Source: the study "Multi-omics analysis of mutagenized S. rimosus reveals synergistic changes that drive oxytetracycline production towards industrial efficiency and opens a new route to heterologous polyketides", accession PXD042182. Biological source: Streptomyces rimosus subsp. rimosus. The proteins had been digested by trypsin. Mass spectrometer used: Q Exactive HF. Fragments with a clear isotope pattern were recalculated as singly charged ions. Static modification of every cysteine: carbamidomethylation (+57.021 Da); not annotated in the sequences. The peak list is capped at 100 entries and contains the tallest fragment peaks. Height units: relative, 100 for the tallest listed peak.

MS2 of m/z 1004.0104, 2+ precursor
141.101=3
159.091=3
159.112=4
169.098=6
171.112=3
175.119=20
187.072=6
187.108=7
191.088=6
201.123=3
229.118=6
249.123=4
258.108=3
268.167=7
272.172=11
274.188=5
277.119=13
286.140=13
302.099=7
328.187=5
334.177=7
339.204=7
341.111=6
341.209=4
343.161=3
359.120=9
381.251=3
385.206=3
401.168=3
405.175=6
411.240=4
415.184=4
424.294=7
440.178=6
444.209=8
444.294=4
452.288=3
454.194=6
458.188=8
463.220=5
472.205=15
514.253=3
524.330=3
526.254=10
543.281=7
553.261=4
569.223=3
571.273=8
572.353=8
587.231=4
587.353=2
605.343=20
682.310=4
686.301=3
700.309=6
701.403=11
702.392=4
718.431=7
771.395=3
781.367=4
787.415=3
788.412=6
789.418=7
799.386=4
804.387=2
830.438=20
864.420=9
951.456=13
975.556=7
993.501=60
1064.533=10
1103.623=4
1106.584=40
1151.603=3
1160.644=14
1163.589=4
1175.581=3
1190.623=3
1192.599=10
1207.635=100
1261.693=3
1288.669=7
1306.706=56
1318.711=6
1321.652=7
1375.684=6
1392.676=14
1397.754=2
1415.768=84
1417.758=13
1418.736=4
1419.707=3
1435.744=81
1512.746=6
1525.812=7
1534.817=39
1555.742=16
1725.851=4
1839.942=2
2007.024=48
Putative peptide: LGDGEVEVTLYEEQAVVR as its M+1 isotope
Probability correct: 90%
Calculated monoisotopic mass: 2005.0004 Da
Matched intensity: 53%
Bonds covered: 15 of 17
Order not fixed by the main ion series: L1-G2, A15-V16
Peak identities:
b2 171.11
y1 175.12
internal GE 187.07
internal VT 201.12
internal EV 229.12
internal EQ 258.11
y2 274.19
b3 286.14
internal DGE 302.10
internal VEV 328.19
b4 343.16
internal GDGE 359.12
internal DGEV 401.17
internal GEVE 415.18
a5 444.21
y4 444.29
b5-H2O 454.19
internal EEQA 458.19
b5 472.21
a6 543.28
b6-H2O 553.26
b6 571.27
y5 572.35
b7-H2O 682.31
b7 700.31
y6 701.40
a8 771.40
b8-H2O 781.37
b8 799.39
y7 830.44
y8 993.50
y9 1106.58
y10 1207.64
y11 1306.71
y12 1435.74
y13 1534.82